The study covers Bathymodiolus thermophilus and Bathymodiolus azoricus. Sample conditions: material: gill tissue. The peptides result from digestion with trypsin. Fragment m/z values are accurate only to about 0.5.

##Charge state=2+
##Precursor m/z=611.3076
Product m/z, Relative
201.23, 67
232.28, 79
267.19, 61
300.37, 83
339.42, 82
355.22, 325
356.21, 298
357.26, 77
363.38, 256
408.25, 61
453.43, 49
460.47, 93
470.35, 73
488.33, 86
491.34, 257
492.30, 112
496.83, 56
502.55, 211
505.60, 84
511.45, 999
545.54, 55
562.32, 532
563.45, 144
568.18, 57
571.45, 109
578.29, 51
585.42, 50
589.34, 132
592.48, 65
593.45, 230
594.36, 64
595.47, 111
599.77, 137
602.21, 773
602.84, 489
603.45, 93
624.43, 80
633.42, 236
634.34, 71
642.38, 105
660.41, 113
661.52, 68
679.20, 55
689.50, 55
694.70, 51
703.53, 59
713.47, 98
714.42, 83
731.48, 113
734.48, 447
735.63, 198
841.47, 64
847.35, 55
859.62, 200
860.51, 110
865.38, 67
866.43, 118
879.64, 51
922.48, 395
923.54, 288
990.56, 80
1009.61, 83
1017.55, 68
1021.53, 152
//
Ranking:
#1 SIVGMTAAQMGR (0.99)
Modified residues: none
Theoretical neutral mass: 1220.6006 Da
Cleavages seen: 9 of 11
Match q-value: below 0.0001
Precursor neutral mass: 1220.601 Da
Residues the ladder does not order: S1-I2, G11-R12
Fragment ions:
ion	m/z
y10++	511.45
precursor-H2O++	602.21
y5	562.32
y7	734.48
y9	922.48
y9 isotope	923.54
y4	491.34
y3	363.38
y6	633.42
b9	859.62
y7 isotope	735.63
y10	1021.53
y5 isotope	563.45
b6	589.34
b7	660.41
b8	731.48
y4 isotope	492.30
b9 isotope	860.51
b6-H2O	571.45
b7-H2O	642.38
b8-H2O	713.47
b5	488.33
b3	300.37
b4-H2O	339.42
b10	990.56
y2	232.28
b4	357.26
b5-H2O	470.35
y6 isotope	634.34
b2	201.23
y8	865.38
b9-H2O	841.47
a8	703.53